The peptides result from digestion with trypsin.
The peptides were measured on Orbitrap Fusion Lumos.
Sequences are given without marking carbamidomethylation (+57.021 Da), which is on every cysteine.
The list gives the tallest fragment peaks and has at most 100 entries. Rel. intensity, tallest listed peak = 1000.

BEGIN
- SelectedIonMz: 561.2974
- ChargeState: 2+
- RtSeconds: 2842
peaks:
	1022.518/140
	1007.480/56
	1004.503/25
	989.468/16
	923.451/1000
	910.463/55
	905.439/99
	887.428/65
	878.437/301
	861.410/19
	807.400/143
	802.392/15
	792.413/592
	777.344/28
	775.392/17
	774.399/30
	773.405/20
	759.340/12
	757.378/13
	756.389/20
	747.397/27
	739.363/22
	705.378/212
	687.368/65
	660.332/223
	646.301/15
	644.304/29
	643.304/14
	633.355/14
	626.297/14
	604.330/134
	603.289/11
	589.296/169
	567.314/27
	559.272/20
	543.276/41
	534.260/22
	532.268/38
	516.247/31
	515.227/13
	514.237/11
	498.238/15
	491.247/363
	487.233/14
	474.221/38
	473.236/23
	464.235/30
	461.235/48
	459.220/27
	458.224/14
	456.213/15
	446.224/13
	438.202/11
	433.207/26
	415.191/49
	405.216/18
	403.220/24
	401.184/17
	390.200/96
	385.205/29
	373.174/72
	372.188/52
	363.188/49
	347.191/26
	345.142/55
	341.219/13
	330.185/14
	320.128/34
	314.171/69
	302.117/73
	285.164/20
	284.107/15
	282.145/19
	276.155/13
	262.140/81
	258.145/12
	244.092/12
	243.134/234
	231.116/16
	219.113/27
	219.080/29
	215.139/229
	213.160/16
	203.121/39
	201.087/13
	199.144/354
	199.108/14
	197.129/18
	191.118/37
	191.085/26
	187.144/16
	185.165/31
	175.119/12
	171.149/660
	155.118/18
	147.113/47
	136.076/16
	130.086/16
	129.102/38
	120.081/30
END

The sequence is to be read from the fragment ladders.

The precursor appears at m/z 561.2974 with charge 2+; its neutral mass is 1120.580 Da.

Reading the y ions from the C-terminus, with water plus a proton (19.018) as the start:
y1 147.113: +128.095 = K
y2 262.140: +115.027 = D
y3 390.200: +128.060 = Q
y4 491.247: +101.047 = T
y5 604.330: +113.083 = L/I
y6 705.378: +101.048 = T
y7 792.413: +87.035 = S
y8 923.451: +131.038 = M
y9 1022.518: +99.067 = V
Remainder from the last y ion to MH+: 99.07 = V

b series | from N-terminus | start H+ (1.007):
b2 199.144: +198.137 = a gap consistent with V + V
b3 330.185: +131.041 = M

The peptide in the match is VVMSTITQDK, at 1120.580 Da by calculation. The masses do not tell L from I, so that choice is not read from the ladders.

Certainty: high, 99%
Fragment matches: y1-H2O = 129.102, y1-NH3 = 130.086, y1 = 147.113, a2 = 171.149, TI-CO internal = 187.144, MS-CO internal = 191.085, TI-H2O internal = 197.129, b2 = 199.144, VM-CO internal = 203.121, TI internal = 215.139, MS internal = 219.080, VM internal = 231.116, QD internal = 244.092, y2 = 262.140, MST-H2O internal = 302.117, MST internal = 320.128, b3 = 330.185, TQD internal = 345.142, y3-H2O = 372.188, y3-NH3 = 373.174, y3 = 390.200, STIT internal = 403.220, ITQD internal = 458.224, y4-H2O = 473.236, y4-NH3 = 474.221, y4 = 491.247, y5 = 604.330, y6-H2O = 687.368, y6 = 705.378, y7-H2O = 774.399, y7 = 792.413, y8-H2O = 905.439, y8 = 923.451, y9-H2O = 1004.503, y9 = 1022.518
Looks chimeric with: LEAFAGANAEK [z=2] - b2 = 243.134, y2 = 276.155, b3 = 314.171, y3 = 347.191, y4 = 461.235, b6 = 589.296, b7 = 660.332, y8 = 807.400, y9 = 878.437, y10 = 1007.480